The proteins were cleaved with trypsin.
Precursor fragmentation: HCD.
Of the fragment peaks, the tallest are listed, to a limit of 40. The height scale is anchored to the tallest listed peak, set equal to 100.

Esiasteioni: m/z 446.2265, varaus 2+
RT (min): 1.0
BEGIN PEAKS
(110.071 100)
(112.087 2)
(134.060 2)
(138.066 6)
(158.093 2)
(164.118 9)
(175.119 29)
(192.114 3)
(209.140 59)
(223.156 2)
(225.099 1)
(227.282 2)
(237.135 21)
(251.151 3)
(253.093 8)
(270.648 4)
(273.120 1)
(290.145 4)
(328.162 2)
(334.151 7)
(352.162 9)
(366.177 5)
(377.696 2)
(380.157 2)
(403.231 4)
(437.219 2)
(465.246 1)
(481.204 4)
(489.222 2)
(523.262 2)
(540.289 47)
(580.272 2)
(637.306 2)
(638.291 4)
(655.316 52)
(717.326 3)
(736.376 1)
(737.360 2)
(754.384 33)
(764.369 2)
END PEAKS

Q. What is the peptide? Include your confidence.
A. {"HVDHLDR": "99%"}

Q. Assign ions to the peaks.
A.
175.119,y1 +R
290.145,y2 +D
403.231,y3 +L
540.289,y4 +H
270.648,y4^2
655.316,y5 +D
328.162,y5^2
754.384,y6 +V
377.696,y6^2
237.135,b2 +HV
352.162,b3 +D
489.222,b4 +H
717.326,b6 +LD
158.093,y1-NH3
273.120,y2-NH3
523.262,y4-NH3
637.306,y5-H2O
638.291,y5-NH3
736.376,y6-H2O
737.360,y6-NH3
334.151,b3-H2O
209.140,a2
437.219,precursor-H2O^2
223.156,int. HL-CO
225.099,int. DH-CO
251.151,int. HL
253.093,int. DH
366.177,int. DHL
465.246,int. VDHL
481.204,int. DHLD
110.071,immonium H
112.087,immonium R-NH3

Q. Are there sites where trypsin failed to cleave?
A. No, none.

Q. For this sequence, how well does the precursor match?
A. Against the calculated m/z of 446.2252, the error is +2.9 ppm.

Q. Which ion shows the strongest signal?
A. m/z 110.071 represents immonium H, namely the immonium ion of histidine.